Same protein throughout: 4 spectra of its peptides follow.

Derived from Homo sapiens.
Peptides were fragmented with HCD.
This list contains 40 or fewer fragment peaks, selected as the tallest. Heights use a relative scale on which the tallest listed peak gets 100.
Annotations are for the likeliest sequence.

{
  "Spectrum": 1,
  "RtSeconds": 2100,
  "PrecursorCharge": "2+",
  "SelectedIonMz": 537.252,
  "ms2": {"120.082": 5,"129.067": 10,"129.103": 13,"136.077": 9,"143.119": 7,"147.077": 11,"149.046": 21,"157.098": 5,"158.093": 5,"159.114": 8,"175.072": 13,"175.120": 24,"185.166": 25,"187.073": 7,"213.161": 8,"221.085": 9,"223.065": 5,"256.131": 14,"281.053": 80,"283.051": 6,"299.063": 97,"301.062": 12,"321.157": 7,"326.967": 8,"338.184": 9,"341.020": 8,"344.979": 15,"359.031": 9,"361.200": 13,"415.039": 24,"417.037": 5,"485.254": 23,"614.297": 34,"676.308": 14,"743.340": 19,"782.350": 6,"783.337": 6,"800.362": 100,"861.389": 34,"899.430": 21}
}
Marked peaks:
  175.120 y1
  338.184 y2
  485.254 y3
  614.297 y4
  743.340 y5
  800.362 y6
  899.430 y7
  175.072 b2
  158.093 y1-NH3
  321.157 y2-NH3
  782.350 y6-H2O
  783.337 y6-NH3
  256.131 b3-H2O
  147.077 a2
  129.103 int. VG-CO
  157.098 int. VG
  187.073 int. GE
  120.082 immonium F
  136.077 immonium Y
Peptide: SSVGEEFYR
Probability: 0.99

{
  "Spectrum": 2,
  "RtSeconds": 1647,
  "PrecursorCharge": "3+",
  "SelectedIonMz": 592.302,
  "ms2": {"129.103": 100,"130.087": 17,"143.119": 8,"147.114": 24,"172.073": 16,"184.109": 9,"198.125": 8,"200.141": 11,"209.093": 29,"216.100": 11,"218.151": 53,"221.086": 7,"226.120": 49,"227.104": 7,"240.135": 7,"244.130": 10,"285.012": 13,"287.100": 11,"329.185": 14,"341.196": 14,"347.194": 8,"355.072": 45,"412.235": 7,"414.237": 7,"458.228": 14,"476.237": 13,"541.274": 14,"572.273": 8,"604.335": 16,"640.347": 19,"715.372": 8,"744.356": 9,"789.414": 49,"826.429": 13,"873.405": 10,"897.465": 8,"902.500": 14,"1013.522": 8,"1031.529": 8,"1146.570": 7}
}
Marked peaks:
  147.114 y1
  218.151 y2
  347.194 y3
  476.237 y4
  604.335 y5
  789.414 y7
  902.500 y8
  1146.570 y10
  244.130 b2
  414.237 b4
  744.356 b7
  873.405 b8
  129.103 y1-H2O
  130.087 y1-NH3
  200.141 y2-H2O
  329.185 y3-H2O
  458.228 y4-H2O
  715.372 y6-NH3
  226.120 b2-H2O
  227.104 b2-NH3
  216.100 int. NT
Peptide: N(deam)KGLNTDELGQKEEAK
Probability: 0.98

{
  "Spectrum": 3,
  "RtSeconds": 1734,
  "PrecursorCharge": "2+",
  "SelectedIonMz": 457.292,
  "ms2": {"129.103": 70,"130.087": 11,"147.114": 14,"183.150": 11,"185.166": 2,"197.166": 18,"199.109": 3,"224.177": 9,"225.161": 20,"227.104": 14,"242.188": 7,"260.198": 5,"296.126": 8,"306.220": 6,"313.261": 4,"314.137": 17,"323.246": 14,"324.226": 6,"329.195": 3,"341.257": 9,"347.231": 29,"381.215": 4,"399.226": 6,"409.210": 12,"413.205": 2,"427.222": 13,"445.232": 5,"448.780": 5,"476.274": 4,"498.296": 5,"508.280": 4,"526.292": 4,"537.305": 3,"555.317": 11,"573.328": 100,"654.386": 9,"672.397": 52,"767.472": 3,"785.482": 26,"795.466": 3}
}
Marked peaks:
  147.114 y1
  260.198 y2
  347.231 y3
  476.274 y4
  573.328 y5
  672.397 y6
  785.482 y7
  242.188 b2
  341.257 b3
  654.386 b6
  767.472 b7
  129.103 y1-H2O
  130.087 y1-NH3
  555.317 y5-H2O
  224.177 b2-H2O
  225.161 b2-NH3
  323.246 b3-H2O
  313.261 a3
  448.780 parent-NH3++
  199.109 int. PE-CO
  227.104 int. PE
  296.126 int. PES-H2O
  314.137 int. PES
  413.205 int. VPES
  427.222 int. PESL
Peptide: KLVPESLK
Probability: 0.99

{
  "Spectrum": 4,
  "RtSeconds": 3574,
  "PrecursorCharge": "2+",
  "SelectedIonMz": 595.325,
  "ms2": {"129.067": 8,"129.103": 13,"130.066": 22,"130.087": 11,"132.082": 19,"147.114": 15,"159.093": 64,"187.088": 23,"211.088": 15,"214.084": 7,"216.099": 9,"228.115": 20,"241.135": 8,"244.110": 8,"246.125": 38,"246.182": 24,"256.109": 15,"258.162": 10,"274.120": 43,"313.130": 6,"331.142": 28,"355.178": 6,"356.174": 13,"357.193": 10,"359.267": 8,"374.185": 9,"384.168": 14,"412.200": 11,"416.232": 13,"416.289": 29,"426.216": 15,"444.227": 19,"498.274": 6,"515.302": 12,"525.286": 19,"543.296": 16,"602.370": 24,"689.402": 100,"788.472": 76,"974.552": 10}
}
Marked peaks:
  147.114 y1
  246.182 y2
  359.267 y3
  416.289 y4
  602.370 y5
  689.402 y6
  788.472 y7
  974.552 y8
  129.067 b2
  216.099 b3
  129.103 y1-H2O
  130.087 y1-NH3
  384.168 b4-H2O
  244.110 int. WG
  246.125 int. SW-CO
  256.109 int. SW-H2O
  274.120 int. SW
  313.130 int. SWG-H2O
  331.142 int. SWG
  357.193 int. WGL
  444.227 int. ASWV
  159.093 immonium W
Peptide: GASWVSWGLVK
Probability: 0.99

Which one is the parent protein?
Spartin (SPART, Q8N0X7).

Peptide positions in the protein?
NKGLNTDELGQKEEAK (28-43), SSVGEEFYR (195-203), GASWVSWGLVK (430-440), KLVPESLK (519-526).

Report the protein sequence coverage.
covered=44; length=666 residues; coverage=7%